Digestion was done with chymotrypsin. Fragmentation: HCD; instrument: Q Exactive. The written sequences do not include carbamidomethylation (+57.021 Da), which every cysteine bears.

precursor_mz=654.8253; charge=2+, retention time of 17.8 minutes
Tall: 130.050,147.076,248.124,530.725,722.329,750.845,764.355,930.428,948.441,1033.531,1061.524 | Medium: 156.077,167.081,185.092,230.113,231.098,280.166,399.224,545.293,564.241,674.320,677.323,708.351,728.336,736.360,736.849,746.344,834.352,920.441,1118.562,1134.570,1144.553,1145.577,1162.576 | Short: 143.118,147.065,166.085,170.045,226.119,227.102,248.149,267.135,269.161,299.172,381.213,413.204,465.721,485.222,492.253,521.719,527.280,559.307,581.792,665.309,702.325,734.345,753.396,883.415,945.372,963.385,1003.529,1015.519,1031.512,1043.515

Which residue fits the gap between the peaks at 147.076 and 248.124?
A residue mass of 101.048, that of threonine (T), matches the observed gap of 101.048.

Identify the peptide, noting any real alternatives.
- YREDLSPSITQ (confident)

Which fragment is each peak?
y1-NH3 = 130.050, y1 = 147.076, int. SP-H2O = 167.081, int. SP = 185.092, y2-H2O = 230.113, y2-NH3 = 231.098, y2 = 248.124, int. PSIT = 399.224, int. DLSP = 413.204, b8-H2O++ = 465.721, y5-H2O = 527.280, y5 = 545.293, b4 = 564.241, b10++ = 581.792, b5 = 677.323, a6 = 736.360, b6-H2O = 746.344, b6 = 764.355, a8 = 920.441, b8-H2O = 930.428, b8 = 948.441, a9 = 1033.531, b9-H2O = 1043.515, b9 = 1061.524, b10-H2O = 1144.553, y10 = 1145.577, b10 = 1162.576

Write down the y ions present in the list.
y1, y2, y5 and y10.

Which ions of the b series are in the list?
b4, b5, b6, b8, b9 and b10.